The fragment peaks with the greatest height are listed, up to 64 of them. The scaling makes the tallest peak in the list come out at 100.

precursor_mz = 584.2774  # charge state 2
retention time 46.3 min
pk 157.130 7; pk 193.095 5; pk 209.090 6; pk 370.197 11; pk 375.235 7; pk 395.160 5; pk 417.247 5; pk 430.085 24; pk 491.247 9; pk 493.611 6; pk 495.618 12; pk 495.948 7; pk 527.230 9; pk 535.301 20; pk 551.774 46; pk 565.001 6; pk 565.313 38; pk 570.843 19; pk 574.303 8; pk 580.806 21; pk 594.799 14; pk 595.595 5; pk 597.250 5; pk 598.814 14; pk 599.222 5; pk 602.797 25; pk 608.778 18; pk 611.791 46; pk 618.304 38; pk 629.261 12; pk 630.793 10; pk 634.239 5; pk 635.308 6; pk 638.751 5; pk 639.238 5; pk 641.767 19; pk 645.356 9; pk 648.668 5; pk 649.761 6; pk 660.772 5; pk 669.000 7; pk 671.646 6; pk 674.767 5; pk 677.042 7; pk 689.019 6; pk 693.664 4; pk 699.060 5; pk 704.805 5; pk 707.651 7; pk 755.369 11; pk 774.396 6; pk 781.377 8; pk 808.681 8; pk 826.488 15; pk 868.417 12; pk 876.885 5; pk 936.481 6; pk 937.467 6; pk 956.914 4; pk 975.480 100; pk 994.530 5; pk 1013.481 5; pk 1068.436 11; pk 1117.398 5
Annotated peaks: 417.247 is y3 +IER, 645.356 is y5 +EV, 774.396 is y6 +E, 937.467 is y7 +Y, 634.239 is b5-H2O
Best match: ETYEEVIER
Estimated confidence: 90%
PTMs: none
Calculated mass: 1166.5455 Da
Mass error: -4.5 ppm
Explained intensity: 4%
Bond coverage: 4 of 8
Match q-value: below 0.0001
Protein: RelB antitoxin (CPM_1781, A0A1N5WI41)
Measured neutral mass: 1166.540 Da
Order taken from the database: E1-T2, E5-V6, I7-R9

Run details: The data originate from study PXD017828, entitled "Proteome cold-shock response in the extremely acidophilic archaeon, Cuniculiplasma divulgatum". Species of origin: Cuniculiplasma divulgatum. Sample conditions: strain: S5 (JCM 30642T); material: cells; medium: modified DSMZ medium 88. The sample was digested using trypsin.